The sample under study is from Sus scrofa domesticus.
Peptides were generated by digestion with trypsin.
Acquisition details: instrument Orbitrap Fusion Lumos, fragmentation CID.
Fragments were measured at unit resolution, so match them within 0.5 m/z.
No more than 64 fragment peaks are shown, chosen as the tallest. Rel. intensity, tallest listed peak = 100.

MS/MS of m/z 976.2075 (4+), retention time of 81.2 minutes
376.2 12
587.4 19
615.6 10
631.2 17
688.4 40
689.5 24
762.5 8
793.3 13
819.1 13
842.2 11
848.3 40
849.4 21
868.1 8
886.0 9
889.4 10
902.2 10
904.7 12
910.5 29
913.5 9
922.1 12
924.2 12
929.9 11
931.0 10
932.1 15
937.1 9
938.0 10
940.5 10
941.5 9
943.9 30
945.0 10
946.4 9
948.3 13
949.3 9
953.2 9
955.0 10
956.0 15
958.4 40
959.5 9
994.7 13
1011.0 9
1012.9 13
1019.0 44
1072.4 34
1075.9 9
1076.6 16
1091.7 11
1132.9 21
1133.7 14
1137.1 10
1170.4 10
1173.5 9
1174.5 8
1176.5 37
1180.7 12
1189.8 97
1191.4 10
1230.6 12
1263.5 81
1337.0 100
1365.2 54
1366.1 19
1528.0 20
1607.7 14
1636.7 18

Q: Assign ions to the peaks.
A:
- y1 +K[TMT6plex], 376.2
- y4 +PGT, 631.2
- y5 +G, 688.4
- y6 +C[Carbamidomethyl], 848.3
- y8 +DI, 1076.6
- y9 +P, 1173.5
- y10 +G, 1230.6
- y15++, 958.4
- y25+++, 1011.0
- b16++, 994.7
- b17++ +Y, 1075.9
- b18++ +N, 1132.9
- b19++ +I, 1189.8
- b20++ +M[Oxidation], 1263.5
- b21++ +F, 1337.0
- b22++ +G, 1365.2
- b25++ +PDI, 1528.0
- b26++ +C[Carbamidomethyl], 1607.7
- b3 or y9++, 587.4
- b15++ or y23+++, 929.9
- y6 isotope, 849.4

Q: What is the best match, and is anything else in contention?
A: [TMT6plex]-LFPDGLDQTDMHGDSEYNIM[Oxidation]FGPDIC[Carbamidomethyl]GPGTK[TMT6plex], high, 98%

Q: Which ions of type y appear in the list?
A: y1, y4, y5, y6, y8, y9, y10, y15 and y25.

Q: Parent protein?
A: Calreticulin (CALR, P28491), residues 112 to 142.